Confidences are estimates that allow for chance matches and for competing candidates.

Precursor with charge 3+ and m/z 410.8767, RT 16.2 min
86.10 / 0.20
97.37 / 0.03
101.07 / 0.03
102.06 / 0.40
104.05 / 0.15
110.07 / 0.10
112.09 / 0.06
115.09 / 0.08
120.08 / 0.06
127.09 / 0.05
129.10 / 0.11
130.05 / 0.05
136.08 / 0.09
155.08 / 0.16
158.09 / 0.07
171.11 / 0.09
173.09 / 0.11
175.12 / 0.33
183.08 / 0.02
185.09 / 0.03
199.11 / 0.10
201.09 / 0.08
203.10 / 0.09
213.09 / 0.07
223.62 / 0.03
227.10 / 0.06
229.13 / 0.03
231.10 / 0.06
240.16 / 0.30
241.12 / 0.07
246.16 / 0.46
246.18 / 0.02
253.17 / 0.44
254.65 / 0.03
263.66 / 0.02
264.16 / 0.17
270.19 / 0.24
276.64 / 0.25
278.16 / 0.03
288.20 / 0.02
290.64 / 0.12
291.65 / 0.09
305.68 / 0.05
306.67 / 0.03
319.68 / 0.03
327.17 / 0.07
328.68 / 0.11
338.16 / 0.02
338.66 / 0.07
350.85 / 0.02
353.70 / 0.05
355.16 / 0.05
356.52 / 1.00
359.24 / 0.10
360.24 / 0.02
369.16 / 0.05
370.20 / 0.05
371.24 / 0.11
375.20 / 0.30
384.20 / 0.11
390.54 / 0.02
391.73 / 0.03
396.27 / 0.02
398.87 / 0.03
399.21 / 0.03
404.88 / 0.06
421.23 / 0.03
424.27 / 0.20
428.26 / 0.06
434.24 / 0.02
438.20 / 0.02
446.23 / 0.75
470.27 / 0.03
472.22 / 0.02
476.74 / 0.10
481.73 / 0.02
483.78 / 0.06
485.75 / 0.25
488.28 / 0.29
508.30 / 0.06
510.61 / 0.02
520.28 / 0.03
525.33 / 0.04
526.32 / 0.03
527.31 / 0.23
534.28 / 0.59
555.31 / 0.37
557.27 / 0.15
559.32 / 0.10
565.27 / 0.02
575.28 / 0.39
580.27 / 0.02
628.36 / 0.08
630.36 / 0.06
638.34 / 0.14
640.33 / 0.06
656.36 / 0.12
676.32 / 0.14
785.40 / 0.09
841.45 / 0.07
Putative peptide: LRPGMTEAEAR
ID confidence: 90%
Formula: C50H87N17O17S | Precursor error: -8.4 ppm | Explained intensity: 53% | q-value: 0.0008 | Organism: Paracoccus denitrificans
What each peak is:
175.12 y1
246.16 y2
375.20 y3
446.23 y4
223.62 y4 2+
575.28 y5
676.32 y6
338.66 y6 2+
270.19 b2
424.27 b4
555.31 b5
278.16 b5 2+
656.36 b6
328.68 b6 2+
785.40 b7
158.09 y1-NH3
229.13 y2-NH3
557.27 y5-H2O
472.22 y9-H2O 2+
253.17 b2-NH3
127.09 b2-NH3 2+
638.34 b6-H2O
319.68 b6-H2O 2+
384.20 b7-H2O 2+
396.27 a4
527.31 a5
628.36 a6
404.88 precursor-H2O 3+
155.08 internal-PG
173.09 internal-EA-CO
183.08 internal-EA-H2O
201.09 internal-EA
203.10 internal-TE-CO
213.09 internal-TE-H2O
231.10 internal-TE
86.10 immonium L/I
102.06 immonium E
104.05 immonium M
112.09 immonium R-NH3

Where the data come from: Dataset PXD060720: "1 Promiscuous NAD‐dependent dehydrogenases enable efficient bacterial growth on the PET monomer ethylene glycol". Sample from Paracoccus denitrificans SD1. Conditions of this sample: material: cells. Peptides were generated by digestion with trypsin. How were the spectra acquired? On Orbitrap Exploris 480, using HCD.